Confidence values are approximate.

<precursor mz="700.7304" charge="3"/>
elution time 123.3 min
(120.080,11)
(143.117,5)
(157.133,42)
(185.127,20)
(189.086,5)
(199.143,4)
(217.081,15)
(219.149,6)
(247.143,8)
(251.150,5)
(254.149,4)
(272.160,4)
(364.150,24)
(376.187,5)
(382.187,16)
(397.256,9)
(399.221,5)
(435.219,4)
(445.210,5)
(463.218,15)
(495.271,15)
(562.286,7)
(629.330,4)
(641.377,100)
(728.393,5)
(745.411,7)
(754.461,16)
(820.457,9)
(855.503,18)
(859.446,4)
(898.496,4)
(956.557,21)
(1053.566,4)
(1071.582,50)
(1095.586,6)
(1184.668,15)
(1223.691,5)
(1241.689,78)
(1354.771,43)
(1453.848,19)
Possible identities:
1. ALSEFVVLGIDTTIPFHIK (confidence 99%)
Mods: none; Calculated mass: 2099.1667 Da; Matched intensity: 92%; Backbone bonds with an ion: 12 of 18; Neutral mass: 2099.169 Da
Peaks accounted for: 397.26 -> y_3 | 641.38 -> y_5 | 754.46 -> y_6 | 855.50 -> y_7 | 956.56 -> y_8 | 1071.58 -> y_9 | 1184.67 -> y_10 | 1241.69 -> y_11 | 1354.77 -> y_12 | 1453.85 -> y_13 | 185.13 -> b_2 | 272.16 -> b_3 | 1053.57 -> y_9-18 | 254.15 -> b_3-18 | 629.33 -> b_6-18 | 728.39 -> b_7-18 | 898.50 -> b_9-18 | 157.13 -> a_2 | 189.09 -> int. SE-28 | 199.14 -> int. VV | 217.08 -> int. SE | 219.15 -> int. FV-28 | 247.14 -> int. FV | 251.15 -> int. HI | 364.15 -> int. SEF | 376.19 -> int. EFV | 382.19 -> int. PFH | 399.22 -> int. LGID | 463.22 -> int. SEFV | 495.27 -> int. IPFH | 120.08 -> imm(F)

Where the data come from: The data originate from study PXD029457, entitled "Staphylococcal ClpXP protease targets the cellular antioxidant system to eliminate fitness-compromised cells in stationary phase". The sample was obtained from Staphylococcus aureus. The digestion used trypsin. Measurements were performed with Orbitrap Fusion Lumos as the instrument.